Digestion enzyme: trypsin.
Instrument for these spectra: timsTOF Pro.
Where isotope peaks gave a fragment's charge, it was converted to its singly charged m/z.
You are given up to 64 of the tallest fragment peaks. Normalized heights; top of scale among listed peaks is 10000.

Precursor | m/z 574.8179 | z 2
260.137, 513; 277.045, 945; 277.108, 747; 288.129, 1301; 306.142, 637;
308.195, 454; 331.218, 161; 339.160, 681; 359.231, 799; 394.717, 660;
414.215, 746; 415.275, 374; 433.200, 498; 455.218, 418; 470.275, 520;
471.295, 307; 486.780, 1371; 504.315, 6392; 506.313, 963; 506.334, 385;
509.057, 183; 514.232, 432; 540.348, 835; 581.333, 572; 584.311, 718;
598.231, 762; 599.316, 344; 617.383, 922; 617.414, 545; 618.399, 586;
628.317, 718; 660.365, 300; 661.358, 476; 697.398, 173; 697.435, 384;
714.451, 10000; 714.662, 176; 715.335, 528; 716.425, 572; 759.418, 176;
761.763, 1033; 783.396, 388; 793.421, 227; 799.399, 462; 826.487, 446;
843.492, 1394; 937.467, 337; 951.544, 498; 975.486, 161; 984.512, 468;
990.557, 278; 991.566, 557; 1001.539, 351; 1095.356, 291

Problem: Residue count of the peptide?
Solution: The peptide is 10 residues long.

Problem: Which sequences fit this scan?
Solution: GTFEPLPFLK, probability 99%

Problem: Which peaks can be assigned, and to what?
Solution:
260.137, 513 unknown; 277.045, 945 unknown; 277.108, 747 unknown; 288.129, 1301 b3-H2O; 306.142, 637 b3;
308.195, 454 int(PLP); 331.218, 161 unknown; 339.160, 681 unknown; 359.231, 799 unknown; 394.717, 660 unknown;
414.215, 746 unknown; 415.275, 374 unknown; 433.200, 498 unknown; 455.218, 418 unknown; 470.275, 520 unknown;
471.295, 307 int(LPFL); 486.780, 1371 y8-H2O^2; 504.315, 6392 y4; 506.313, 963 unknown; 506.334, 385 unknown;
509.057, 183 unknown; 514.232, 432 b5-H2O; 540.348, 835 unknown; 581.333, 572 unknown; 584.311, 718 unknown;
598.231, 762 unknown; 599.316, 344 unknown; 617.383, 922 unknown; 617.414, 545 unknown; 618.399, 586 unknown;
628.317, 718 unknown; 660.365, 300 unknown; 661.358, 476 unknown; 697.398, 173 unknown; 697.435, 384 unknown;
714.451, 10000 y6; 714.662, 176 unknown; 715.335, 528 unknown; 716.425, 572 unknown; 759.418, 176 unknown;
761.763, 1033 unknown; 783.396, 388 unknown; 793.421, 227 unknown; 799.399, 462 unknown; 826.487, 446 unknown;
843.492, 1394 y7; 937.467, 337 unknown; 951.544, 498 unknown; 975.486, 161 unknown; 984.512, 468 b9-H2O;
990.557, 278 y8; 991.566, 557 unknown; 1001.539, 351 unknown; 1095.356, 291 unknown

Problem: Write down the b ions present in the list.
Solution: b3.

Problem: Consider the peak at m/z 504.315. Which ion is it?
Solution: m/z 504.315 is labelled y4, which refers to the last 4 residues (PFLK), charge 1+.

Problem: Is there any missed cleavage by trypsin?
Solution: There are none.